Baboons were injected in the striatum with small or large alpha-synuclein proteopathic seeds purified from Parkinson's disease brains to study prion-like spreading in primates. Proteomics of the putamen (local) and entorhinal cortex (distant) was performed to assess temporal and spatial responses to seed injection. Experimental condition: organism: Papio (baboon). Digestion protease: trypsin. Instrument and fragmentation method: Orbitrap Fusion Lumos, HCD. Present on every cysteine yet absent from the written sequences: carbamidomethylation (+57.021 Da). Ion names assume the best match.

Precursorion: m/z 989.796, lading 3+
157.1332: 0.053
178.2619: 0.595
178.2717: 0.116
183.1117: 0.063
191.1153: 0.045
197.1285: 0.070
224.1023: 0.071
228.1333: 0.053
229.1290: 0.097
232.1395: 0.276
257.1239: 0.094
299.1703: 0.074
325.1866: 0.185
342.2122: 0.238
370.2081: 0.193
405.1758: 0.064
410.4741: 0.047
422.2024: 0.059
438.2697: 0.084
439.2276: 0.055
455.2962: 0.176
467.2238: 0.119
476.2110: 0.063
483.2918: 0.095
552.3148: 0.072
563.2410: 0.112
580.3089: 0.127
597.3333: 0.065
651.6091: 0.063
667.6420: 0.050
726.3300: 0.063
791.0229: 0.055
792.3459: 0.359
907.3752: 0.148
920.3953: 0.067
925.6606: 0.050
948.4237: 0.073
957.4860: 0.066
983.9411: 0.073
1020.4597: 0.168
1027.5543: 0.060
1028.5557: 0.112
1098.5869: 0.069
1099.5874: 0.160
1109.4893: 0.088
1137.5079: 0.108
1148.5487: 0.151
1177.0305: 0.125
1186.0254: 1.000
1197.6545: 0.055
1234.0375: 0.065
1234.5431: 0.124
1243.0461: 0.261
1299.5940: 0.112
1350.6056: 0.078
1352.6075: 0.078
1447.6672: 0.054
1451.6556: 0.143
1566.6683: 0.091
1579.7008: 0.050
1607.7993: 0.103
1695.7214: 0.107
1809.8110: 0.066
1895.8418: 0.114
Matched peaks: y2 +GR = 232.14; y4 +ED = 476.21; y5 +S = 563.24; y8 +GTA = 792.35; y9 +D = 907.38; y10 +L = 1020.46; y11 +K = 1148.55; y13 +SD = 1350.61; y14 +T = 1451.66; y14²⁺ = 726.33; y15 +D = 1566.67; y16 +E = 1695.72; y18 +SL = 1895.84; y18²⁺ = 948.42; y19²⁺ +A = 983.94; y22²⁺ +GSY = 1137.51; y23²⁺ +P = 1186.03; y24²⁺ +N = 1243.05; y25²⁺ +L = 1299.59; b4 = 299.17; b5 +A = 370.21; b6 +L = 483.29; b7 +N = 597.33; y23-H2O²⁺ = 1177.03; y24-H2O²⁺ = 1234.04; y24-NH3²⁺ = 1234.54; b7-NH3 = 580.31; a5 = 342.21; a6 = 455.30; int. LN = 228.13; int. GAGA = 257.12; int. LNP = 325.19; int. PGSY = 405.18
Proposed peptides:
1. LGAGALNPGSYASLEDTSDKLDGTASEDGR (0.99)
Mods: none | Theoretical neutral mass: 2966.3741 Da | Intensity explained: 65% | Bond coverage: 18 of 29 | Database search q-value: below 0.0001 | Precursor neutral mass: 2966.366 Da